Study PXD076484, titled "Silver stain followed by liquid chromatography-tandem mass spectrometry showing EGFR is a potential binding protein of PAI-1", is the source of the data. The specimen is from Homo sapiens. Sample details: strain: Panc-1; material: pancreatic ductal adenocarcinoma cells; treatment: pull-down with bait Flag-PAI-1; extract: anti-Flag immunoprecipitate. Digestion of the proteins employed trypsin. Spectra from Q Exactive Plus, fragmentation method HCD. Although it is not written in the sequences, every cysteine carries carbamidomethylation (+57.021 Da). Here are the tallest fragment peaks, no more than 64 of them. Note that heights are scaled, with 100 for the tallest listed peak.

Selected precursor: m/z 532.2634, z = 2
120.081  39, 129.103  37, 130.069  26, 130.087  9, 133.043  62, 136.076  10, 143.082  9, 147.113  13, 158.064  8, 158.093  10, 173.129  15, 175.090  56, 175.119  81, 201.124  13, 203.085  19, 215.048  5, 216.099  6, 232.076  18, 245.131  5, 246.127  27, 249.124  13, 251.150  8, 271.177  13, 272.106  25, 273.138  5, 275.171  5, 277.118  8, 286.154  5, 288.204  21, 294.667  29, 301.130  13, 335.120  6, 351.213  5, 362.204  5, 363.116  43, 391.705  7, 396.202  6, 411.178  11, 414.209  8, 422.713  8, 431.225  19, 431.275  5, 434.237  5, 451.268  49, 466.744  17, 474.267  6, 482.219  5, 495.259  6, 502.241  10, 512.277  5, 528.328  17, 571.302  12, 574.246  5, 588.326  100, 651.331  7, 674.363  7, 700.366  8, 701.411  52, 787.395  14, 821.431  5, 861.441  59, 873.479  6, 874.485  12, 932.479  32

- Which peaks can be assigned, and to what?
  133.043 is imm. C(cam), 136.076 is imm. Y, 158.093 is y1-NH3, 175.090 is a2, 175.119 is y1, 203.085 is b2, 232.076 is internal AC, 251.150 is internal IH, 271.177 is y2-NH3, 286.154 is y4-NH3^2, 288.204 is y2, 294.667 is y4^2, 301.130 is internal HY, 335.120 is a3, 351.213 is y5^2, 363.116 is b3, 422.713 is y6-NH3^2, 431.225 is y6^2, 434.237 is y3-NH3, 451.268 is y3, 466.744 is y7^2, 482.219 is internal ACIH, 571.302 is y4-NH3, 574.246 is internal CIHY, 588.326 is y4, 701.411 is y5, 861.441 is y6, 932.479 is y7

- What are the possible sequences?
  MACIHYLR
Estimated probability: 99%